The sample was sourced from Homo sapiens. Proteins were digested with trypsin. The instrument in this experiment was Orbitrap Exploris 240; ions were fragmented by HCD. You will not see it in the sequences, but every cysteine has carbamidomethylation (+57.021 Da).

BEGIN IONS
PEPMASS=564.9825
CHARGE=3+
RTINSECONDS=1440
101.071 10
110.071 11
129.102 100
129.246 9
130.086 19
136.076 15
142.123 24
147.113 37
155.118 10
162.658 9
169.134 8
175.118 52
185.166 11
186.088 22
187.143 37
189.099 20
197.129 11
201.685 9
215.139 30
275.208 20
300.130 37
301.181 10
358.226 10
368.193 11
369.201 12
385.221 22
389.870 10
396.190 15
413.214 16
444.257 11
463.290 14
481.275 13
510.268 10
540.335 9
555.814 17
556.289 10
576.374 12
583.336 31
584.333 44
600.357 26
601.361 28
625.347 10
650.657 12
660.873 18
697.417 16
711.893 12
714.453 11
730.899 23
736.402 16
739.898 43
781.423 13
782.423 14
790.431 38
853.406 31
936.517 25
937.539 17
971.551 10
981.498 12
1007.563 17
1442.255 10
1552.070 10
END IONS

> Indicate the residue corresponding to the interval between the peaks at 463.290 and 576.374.
The spacing of 113.084 matches leucine or isoleucine (L/I), whose residue mass is 113.084.

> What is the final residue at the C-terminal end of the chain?
Lysine, symbol K.

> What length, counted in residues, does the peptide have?
16 residues in total.

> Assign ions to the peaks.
[(147.113, "y1"), (275.208, "y2"), (463.290, "y4"), (576.374, "y5"), (736.402, "y6"), (936.517, "y8"), (1007.563, "y9"), (625.347, "y11^2+"), (660.873, "y12^2+"), (739.898, "y14^2+"), (790.431, "y15^2+"), (215.139, "b2"), (129.102, "y1-H2O"), (130.086, "y1-NH3"), (730.899, "y14-H2O^2+"), (781.423, "y15-H2O^2+"), (197.129, "b2-H2O"), (187.143, "a2"), (385.221, "internal-ANKA")]

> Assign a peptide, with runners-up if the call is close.
LTGTANKASLCISTKK
Confidence: confident
Other candidates: n/a

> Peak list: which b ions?
b2.